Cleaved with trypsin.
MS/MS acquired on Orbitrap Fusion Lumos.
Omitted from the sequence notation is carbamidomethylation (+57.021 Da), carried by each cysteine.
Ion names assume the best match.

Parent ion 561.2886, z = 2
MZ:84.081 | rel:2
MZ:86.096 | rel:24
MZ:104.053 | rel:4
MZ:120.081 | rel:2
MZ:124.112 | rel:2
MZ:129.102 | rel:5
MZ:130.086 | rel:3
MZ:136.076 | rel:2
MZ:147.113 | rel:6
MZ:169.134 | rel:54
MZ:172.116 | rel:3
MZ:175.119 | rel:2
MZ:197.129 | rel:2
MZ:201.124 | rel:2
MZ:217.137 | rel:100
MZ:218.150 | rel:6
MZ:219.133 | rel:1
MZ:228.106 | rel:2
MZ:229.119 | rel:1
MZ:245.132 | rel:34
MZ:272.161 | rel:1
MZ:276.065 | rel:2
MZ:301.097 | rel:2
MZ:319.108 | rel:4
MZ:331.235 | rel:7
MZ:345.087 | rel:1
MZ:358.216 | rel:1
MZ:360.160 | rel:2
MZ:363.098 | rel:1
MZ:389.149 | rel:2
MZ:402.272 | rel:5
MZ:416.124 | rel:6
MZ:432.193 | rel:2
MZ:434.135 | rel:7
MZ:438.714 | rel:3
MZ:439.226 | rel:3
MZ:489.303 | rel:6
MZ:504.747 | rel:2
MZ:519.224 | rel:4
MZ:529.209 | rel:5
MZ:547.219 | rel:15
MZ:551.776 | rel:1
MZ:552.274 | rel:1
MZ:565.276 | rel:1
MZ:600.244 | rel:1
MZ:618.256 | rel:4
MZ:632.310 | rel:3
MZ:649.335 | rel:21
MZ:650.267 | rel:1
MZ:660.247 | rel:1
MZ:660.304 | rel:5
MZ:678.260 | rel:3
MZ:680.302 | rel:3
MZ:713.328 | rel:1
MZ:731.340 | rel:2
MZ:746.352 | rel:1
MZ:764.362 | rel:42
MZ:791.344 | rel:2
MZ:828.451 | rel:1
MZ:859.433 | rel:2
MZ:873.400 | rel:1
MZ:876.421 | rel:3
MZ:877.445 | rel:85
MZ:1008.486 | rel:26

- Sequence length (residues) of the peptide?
  Length: 10 residues.

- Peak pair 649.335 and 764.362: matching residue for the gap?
  The separation is 115.027, consistent with aspartate (D) at residue mass 115.027.

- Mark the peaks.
  84.08,immonium K-NH3
86.10,immonium L/I
104.05,immonium M
129.10,y1-H2O
130.09,y1-NH3
147.11,y1
201.12,y2-NH3
217.14,a2
218.15,y2
229.12,LD internal
245.13,b2
272.16,SAI internal
276.07,DC internal
301.10,CSA-H2O internal
319.11,CSA internal
331.24,y3
345.09,DCS-H2O internal
358.22,b3
360.16,MLD internal
363.10,DCS internal
389.15,LDC internal
402.27,y4
432.19,CSAI internal
434.14,DCSA internal
439.23,y8(2+)
489.30,y5
504.75,y9(2+)
632.31,y6-NH3
649.34,y6
746.35,y7-H2O
764.36,y7
791.34,b7
859.43,y8-H2O
877.45,y8
1008.49,y9

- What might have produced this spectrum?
  IMLDCSAIAK
P(correct): 0.99